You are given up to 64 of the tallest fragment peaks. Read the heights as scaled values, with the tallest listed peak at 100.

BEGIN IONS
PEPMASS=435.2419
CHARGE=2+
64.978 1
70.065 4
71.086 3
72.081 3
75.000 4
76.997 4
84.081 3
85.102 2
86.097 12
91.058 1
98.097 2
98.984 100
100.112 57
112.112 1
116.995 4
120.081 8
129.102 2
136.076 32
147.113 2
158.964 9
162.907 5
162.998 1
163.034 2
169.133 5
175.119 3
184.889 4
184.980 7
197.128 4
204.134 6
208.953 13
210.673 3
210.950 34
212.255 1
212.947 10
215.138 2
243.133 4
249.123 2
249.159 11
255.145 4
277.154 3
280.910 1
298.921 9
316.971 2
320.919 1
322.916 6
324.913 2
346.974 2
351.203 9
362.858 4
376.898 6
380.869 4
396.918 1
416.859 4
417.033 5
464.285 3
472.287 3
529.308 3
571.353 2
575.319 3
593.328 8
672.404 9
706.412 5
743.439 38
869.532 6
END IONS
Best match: YLEIFGK
Reliability: 0.99
Mods: none
Molecular formula: C43H64N8O11
Calculated mass: 868.4695 Da
Precursor error: -0.2 ppm
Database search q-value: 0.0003
From protein: Putative Sulfotransferase domain protein (NVIE_021720, A0A060HTL7)
Location: 182-188
Ion assignments: imm(K-NH3) (84.081), imm(L/I) (86.097), imm(F) (120.081), y1-H2O (129.102), imm(Y) (136.076), y1 (147.113), y2 (204.134), a2 (249.159), b2 (277.154), y3 (351.203), y4 (464.285), y5-H2O (575.319), y5 (593.328), y6 (706.412)

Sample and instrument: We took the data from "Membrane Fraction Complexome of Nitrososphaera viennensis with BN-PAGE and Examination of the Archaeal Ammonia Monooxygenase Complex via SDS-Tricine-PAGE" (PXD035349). The biological source of the sample is Nitrososphaera viennensis EN76. Sample details: strain: EN76; material: membrane fraction; medium: freshwater medium with ammonium chloride and pyruvate; setting: continuous bioreactor culture; extract: n-dodecyl-beta-D-maltoside solubilised membrane proteins, gel bands. Peptides were generated by digestion with trypsin. The mass spectrometer was Q Exactive HF. The peak lists were processed by MaxQuant, which moves fragments of known charge to their 1+ m/z.